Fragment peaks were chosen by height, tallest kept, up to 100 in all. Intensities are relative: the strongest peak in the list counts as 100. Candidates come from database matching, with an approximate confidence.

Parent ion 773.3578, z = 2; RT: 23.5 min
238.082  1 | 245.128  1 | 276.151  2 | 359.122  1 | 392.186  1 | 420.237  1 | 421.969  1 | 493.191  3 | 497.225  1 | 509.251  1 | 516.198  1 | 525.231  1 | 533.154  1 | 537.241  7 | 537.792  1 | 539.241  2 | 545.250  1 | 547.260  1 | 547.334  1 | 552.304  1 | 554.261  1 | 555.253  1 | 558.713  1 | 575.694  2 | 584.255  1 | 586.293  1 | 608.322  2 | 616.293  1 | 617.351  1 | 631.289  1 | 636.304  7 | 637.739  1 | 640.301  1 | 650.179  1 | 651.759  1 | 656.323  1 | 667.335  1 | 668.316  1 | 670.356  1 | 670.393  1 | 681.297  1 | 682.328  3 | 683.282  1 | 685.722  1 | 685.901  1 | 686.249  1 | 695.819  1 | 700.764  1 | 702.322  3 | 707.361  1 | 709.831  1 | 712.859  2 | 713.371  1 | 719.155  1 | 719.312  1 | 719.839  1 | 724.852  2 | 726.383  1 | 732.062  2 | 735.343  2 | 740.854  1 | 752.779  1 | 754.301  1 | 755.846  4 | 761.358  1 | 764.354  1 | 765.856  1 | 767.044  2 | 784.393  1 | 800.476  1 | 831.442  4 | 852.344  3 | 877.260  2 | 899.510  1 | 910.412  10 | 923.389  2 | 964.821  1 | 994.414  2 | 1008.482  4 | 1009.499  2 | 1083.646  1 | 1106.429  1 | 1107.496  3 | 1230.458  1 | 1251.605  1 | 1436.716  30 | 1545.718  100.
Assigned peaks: 276.151 [y_2+ +EK], 552.304 [y_4+ +LY], 667.335 [y_5+ +D], 910.412 [y_8+ +GAD], 1009.499 [y_9+ +V], 702.322 [y_13++], 537.241 [b_6+], 636.304 [b_7+ +V], 764.354 [b_9+ +GA], 994.414 [b_11+ +DD], 1107.496 [b_12+ +L], 554.261 [b_12++], 545.250 [b_12-H2O++], 1545.718 [precursor+]
Suggested sequence: AAGAEHVGADDLYEK
Confidence: near certain, 99%
Not ruled out: -
Elemental formula: C66H100N18O25 | Calculated monoisotopic mass: 1544.7107 Da | Precursor error: -6.2 ppm | Matched intensity: 51% | Cleavages seen: 8 of 14 | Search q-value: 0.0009 | Protein's organism: Caulobacter vibrioides | Precursor neutral mass: 1544.701 Da | Specificity: one end was not made by the enzyme | Stretches of unproven order: G3-H6, G8-A9, E14-K15

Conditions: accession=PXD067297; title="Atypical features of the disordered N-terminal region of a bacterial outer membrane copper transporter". organism=Caulobacter vibrioides NA1000. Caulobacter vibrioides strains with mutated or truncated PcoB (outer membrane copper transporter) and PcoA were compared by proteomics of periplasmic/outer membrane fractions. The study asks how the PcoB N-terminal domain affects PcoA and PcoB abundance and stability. Conditions of this sample: strain: NA1000; medium: PYE. Digestion protease: trypsin. What were the spectra measured on? timsTOF Pro.